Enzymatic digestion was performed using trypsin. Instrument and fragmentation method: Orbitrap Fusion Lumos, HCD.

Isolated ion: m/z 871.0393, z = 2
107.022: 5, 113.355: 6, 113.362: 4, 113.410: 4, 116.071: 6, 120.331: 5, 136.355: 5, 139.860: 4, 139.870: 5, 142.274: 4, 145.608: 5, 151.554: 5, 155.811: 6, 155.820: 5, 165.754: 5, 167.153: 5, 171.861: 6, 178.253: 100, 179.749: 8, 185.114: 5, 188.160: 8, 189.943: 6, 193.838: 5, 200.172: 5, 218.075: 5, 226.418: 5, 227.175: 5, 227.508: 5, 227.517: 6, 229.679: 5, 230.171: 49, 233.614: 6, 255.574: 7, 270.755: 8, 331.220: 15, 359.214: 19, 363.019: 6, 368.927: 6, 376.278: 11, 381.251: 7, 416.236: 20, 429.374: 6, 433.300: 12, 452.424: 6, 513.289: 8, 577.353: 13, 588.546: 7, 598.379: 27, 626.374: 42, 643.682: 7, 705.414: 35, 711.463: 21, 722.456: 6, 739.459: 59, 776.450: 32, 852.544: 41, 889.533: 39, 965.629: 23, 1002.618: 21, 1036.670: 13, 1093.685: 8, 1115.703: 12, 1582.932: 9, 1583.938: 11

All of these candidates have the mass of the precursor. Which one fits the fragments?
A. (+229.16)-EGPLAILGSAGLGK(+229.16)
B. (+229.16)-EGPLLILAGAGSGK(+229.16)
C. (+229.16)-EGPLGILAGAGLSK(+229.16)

B: (+229.16)-EGPLLILAGAGSGK(+229.16). The counts of b and y ions that match are 7 for A, 17 for B and 6 for C.

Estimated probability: 0.99
Ions assigned: b5 739.459 | cleaved tag 230.171 | b4 626.374 | b6 852.544 | y8 889.533 | y6 705.414 | y7 776.450 | a4 598.379 | b7 965.629 | y9 1002.618 | a5 711.463 | b2 416.236 | b1 359.214 | a1 331.220 | y4 577.353 | b8 1036.670 | y2 433.300 | y10 1115.703 | y1 376.278 | b3 513.289 | b9 1093.685 | internal GPLL 381.251 | internal LL 227.175